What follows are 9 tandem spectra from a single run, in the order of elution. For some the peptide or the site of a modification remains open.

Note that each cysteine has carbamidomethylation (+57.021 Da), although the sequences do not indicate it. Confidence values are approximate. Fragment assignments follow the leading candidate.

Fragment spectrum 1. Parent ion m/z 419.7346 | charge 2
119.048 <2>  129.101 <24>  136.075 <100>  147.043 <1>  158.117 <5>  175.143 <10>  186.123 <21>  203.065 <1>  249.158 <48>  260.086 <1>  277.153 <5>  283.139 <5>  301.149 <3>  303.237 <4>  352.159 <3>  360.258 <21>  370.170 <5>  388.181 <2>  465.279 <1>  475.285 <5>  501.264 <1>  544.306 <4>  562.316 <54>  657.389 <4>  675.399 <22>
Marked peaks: 562.316 y5, 675.399 y6 +L, 277.153 b2 +YL, 129.101 y1-H2O, 544.306 y5-H2O, 657.389 y6-H2O, 249.158 a2, 136.075 imm. Y
Peptide matches:
#1 YLNTISK | 30%

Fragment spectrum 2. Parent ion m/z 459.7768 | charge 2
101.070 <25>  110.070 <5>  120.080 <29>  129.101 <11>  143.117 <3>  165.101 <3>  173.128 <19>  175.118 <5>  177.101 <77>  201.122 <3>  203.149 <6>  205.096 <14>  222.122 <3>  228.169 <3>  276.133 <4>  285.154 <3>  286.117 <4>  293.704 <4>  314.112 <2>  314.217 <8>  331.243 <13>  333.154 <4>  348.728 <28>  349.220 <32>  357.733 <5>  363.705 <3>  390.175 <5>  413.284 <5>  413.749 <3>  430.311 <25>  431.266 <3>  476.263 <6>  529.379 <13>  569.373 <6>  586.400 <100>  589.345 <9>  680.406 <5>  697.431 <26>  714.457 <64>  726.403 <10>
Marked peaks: none
Peptide matches: no confident match

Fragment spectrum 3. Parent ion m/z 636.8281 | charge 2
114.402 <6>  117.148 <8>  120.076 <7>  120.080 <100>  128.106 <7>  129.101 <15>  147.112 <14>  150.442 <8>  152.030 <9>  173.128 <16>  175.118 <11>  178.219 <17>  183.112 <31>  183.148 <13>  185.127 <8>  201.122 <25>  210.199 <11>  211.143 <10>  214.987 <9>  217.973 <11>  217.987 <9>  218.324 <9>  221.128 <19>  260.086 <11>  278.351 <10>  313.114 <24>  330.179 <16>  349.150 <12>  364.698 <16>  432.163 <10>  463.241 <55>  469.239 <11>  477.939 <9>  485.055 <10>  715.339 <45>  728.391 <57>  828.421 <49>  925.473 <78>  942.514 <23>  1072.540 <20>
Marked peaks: 147.112 y1 +K, 715.339 y6, 828.421 y7 +L, 925.473 y8 +P, 463.241 y8++, 1072.540 y9 +F, 201.122 b2 +VT, 129.101 y1-H2O, 183.112 b2-H2O, 330.179 b3-H2O, 173.128 a2, 183.148 int PL-CO, 211.143 int PL, 349.150 int NSF, 469.239 int PLGNS, 120.080 imm. F
Peptide matches:
#1 VTFPLGNSFYK | 85%
Modifications: none
Bond coverage: 5 of 10
Protein match: histidine kinase (Fjoh_3862, A5FD45)
Taxon: Flavobacterium johnsoniae

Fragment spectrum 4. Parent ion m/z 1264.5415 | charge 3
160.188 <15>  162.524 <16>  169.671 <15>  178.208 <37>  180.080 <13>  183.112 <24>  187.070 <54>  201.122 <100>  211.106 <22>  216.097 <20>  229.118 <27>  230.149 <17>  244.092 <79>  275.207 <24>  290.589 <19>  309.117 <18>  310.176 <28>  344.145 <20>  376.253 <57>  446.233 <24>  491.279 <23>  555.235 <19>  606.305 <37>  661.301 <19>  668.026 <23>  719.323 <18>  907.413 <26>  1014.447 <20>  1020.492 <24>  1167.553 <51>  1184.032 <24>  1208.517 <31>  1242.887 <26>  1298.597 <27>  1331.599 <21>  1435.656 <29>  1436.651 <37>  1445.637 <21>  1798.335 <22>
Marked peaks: 275.207 y2 +KK, 376.253 y3 +T, 491.279 y4 +D, 606.305 y5 +D, 907.413 y7 +WD, 1020.492 y8 +L, 1167.553 y9 +F, 1298.597 y10 +M, 1435.656 y11 +H, 229.118 b2 +EV, 1208.517 y18-NH3++, 211.106 b2-H2O, 555.235 b6-H2O, 201.122 a2, 187.070 int GE, 216.097 int TN, 230.149 int TK, 244.092 int NE, 344.145 int DID, 1436.651 y11 isotope
Peptide matches:
#1 EVGEGTNESIDIDQYDQYYHHMFLWDDDTKK | 90%
Modifications: none
Bond coverage: 10 of 30
Protein match: Phospholipid/glycerol acyltransferase (Fjoh_0833, A5FLQ1)
Taxon: Flavobacterium johnsoniae

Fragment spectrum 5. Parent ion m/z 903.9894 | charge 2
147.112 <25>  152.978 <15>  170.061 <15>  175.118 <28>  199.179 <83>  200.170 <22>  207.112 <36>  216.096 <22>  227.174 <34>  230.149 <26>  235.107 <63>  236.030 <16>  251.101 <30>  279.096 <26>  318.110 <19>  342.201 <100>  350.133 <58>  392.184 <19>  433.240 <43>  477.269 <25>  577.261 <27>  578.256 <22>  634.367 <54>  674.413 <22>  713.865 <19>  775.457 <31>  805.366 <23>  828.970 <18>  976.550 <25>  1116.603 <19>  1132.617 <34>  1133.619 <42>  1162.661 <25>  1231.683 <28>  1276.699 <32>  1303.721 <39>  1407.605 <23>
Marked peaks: 147.112 y1 +K, 433.240 y4 +TGQ, 674.413 y6 +KI, 775.457 y7 +T, 1132.617 y10 +DEL, 1231.683 y11 +V, 227.174 b2 +LI, 342.201 b3 +D, 199.179 a2, 350.133 int DYA, 1133.619 y10 isotope
Peptide matches:
#1 LIDYAVDELTKITGQK | 98%
Modifications: none
Bond coverage: 8 of 15
Protein match: Large ribosomal subunit protein uL5 (rplE, A5FMY8)
Taxon: Flavobacterium johnsoniae

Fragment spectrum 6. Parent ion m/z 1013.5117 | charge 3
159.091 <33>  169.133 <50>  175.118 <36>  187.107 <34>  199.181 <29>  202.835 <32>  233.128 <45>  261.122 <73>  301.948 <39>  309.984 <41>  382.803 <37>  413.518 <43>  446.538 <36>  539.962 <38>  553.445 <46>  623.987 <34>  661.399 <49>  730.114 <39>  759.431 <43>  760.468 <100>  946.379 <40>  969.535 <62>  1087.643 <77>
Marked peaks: none
Peptide matches: not identified

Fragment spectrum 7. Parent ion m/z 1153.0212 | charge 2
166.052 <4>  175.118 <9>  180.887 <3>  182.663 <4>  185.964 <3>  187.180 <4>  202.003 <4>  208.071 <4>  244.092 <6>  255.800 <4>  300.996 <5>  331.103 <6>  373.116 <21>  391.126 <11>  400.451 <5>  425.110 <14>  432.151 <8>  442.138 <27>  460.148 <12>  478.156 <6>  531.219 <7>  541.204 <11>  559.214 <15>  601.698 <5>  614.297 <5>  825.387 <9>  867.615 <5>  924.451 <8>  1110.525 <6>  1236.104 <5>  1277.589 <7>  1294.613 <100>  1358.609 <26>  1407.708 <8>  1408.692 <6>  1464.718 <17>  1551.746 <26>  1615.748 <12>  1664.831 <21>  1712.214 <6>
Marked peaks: 175.118 y1 +R, 1358.609 y10, 1615.748 y13 +SGI, 244.092 b2 +EN, 391.126 b3 +M(ox), 478.156 b4 +S, 825.387 y6-CH4SO, 924.451 y7-CH4SO, 1110.525 y8-CH4SO, 1294.613 y10-CH4SO, 1464.718 y12-CH4SO, 1551.746 y13-CH4SO, 1664.831 y14-CH4SO, 373.116 b3-H2O, 460.148 b4-H2O, 559.214 b5-H2O
Peptide matches:
#1 ENM(ox)SVISGIPSWVQM(ox)YFER | 85%
Modifications: oxidation on M3 and oxidation on M15
Bond coverage: 6 of 18
Protein match: GH3 auxin-responsive promoter (Fjoh_1025, A5FL67)
Taxon: Flavobacterium johnsoniae

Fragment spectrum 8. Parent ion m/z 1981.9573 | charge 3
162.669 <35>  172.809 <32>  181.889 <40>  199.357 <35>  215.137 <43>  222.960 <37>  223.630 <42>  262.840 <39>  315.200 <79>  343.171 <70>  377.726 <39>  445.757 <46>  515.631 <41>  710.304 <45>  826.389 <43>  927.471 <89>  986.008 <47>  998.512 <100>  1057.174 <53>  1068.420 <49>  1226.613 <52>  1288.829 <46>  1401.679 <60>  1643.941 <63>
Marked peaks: none
Peptide matches: no peptide assigned

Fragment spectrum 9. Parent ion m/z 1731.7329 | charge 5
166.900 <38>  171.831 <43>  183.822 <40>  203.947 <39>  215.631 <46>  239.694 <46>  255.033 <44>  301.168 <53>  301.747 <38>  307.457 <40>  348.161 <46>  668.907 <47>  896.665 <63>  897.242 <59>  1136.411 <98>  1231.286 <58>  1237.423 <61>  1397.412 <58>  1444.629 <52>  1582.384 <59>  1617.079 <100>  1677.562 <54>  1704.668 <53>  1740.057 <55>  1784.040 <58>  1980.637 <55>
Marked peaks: none
Peptide matches: unidentified

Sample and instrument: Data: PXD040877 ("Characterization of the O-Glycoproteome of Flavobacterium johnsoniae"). Taxon: Flavobacterium johnsoniae UW101. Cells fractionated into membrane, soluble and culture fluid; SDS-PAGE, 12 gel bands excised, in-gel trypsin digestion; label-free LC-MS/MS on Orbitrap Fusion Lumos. Recorded for this sample: strain: UW101; material: soluble fraction; extract: SDS-PAGE gel bands, trypsin digest. Protein cleavage by trypsin. Acquisition instrument: Orbitrap Fusion Lumos.